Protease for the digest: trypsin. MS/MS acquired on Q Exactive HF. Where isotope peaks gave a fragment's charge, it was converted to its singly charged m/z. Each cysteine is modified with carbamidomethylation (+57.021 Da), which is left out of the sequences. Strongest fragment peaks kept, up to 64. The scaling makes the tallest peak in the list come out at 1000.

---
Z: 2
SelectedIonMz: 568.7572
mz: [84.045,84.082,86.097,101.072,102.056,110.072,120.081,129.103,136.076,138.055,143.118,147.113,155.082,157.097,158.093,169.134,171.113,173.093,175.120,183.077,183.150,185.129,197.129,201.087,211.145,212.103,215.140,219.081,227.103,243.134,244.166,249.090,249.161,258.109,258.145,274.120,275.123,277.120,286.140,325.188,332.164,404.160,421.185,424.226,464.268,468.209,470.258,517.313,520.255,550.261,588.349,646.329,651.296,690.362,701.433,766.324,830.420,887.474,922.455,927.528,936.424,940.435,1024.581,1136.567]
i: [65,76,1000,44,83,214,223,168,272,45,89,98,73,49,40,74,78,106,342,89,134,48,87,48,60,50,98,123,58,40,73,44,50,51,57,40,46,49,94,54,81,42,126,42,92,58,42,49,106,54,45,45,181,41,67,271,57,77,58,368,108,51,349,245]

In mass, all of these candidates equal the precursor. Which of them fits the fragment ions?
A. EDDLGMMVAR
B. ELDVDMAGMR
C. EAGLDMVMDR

C, sequence EAGLDMVMDR.

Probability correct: 0.99
Fragment matches: y1 (175.120), y3 (421.185), y4 (520.255), y5 (651.296), y6 (766.324), y8 (936.424), b2 (201.087), b3 (258.109), y1-NH3 (158.093), y3-NH3 (404.160), b2-H2O (183.077), b5-H2O (468.209), a1 (102.056), a2 (173.093), int(GLD) (286.140), immonium E-H2O (84.045), immonium L/I (86.097)